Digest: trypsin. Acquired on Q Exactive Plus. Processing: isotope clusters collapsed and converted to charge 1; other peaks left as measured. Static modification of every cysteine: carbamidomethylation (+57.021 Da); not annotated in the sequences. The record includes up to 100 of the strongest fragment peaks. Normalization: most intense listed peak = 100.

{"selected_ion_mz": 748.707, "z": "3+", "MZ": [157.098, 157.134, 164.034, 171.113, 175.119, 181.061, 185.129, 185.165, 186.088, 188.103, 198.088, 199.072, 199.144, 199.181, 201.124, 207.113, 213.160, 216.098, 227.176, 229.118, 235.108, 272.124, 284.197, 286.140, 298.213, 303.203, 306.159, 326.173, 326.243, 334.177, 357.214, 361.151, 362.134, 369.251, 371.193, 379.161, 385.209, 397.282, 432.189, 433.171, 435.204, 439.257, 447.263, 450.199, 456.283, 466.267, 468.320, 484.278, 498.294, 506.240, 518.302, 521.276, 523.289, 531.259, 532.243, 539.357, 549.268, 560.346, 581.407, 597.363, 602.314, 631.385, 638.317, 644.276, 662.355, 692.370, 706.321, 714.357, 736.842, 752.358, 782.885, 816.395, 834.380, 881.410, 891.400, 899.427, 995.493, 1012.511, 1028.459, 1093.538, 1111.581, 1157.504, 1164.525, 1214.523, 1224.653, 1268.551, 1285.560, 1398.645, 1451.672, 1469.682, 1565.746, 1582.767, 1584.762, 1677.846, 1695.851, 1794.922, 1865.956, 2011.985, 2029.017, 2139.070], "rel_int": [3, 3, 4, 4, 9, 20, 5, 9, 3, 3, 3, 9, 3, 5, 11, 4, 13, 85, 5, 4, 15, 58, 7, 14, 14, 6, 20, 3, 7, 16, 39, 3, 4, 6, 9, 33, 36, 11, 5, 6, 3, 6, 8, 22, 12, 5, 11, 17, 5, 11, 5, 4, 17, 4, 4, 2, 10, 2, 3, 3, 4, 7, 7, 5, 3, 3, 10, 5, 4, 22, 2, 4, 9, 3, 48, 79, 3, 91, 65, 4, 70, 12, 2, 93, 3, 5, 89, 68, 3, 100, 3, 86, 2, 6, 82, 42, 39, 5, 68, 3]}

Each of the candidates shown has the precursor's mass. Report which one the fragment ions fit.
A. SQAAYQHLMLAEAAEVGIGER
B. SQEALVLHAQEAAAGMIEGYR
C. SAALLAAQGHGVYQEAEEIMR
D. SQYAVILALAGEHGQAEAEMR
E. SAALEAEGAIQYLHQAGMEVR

Option D. Count of matched b and y ions: 4 for A, 4 for B, 3 for C, 23 for D and 2 for E.

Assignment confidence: 99%
Annotation: 175.119 -> y1+ +R, 306.159 -> y2+ +M, 435.204 -> y3+ +E, 506.240 -> y4+ +A, 706.321 -> y6+ +AE, 834.380 -> y7+ +Q, 891.400 -> y8+ +G, 1028.459 -> y9+ +H, 1157.504 -> y10+ +E, 1214.523 -> y11+ +G, 1285.560 -> y12+ +A, 1398.645 -> y13+ +L, 1469.682 -> y14+ +A, 1582.767 -> y15+ +L, 1695.851 -> y16+ +I, 1794.922 -> y17+ +V, 1865.956 -> y18+ +A, 2029.017 -> y19+ +Y, 216.098 -> b2+ +SQ, 379.161 -> b3+ +Y, 450.199 -> b4+ +A, 549.268 -> b5+ +V, 662.355 -> b6+ +I, 1451.672 -> y14-H2O+, 1565.746 -> y15-NH3+, 782.885 -> y15-H2O++, 1677.846 -> y16-H2O+, 2011.985 -> y19-NH3+, 2139.070 -> y20-H2O+, 198.088 -> b2-H2O+, 199.072 -> b2-NH3+, 361.151 -> b3-H2O+, 362.134 -> b3-NH3+, 432.189 -> b4-H2O+, 433.171 -> b4-NH3+, 531.259 -> b5-H2O+, 532.243 -> b5-NH3+, 188.103 -> a2+, 521.276 -> a5+, 157.134 -> int. LA-CO, 171.113 -> int. AV, 185.129 -> int. LA, 185.165 -> int. VI-CO, 186.088 -> int. GQ, 199.181 -> int. IL-CO, 207.113 -> int. YA-CO, 213.160 -> int. VI, 227.176 -> int. IL, 235.108 -> int. YA, 272.124 -> int. AEA, 284.197 -> int. AVI, 298.213 -> int. ILA, 326.243 -> int. VIL, 334.177 -> int. YAV, 369.251 -> int. LALA, 371.193 -> int. LAGE, 397.282 -> int. AVIL, 447.263 -> int. YAVI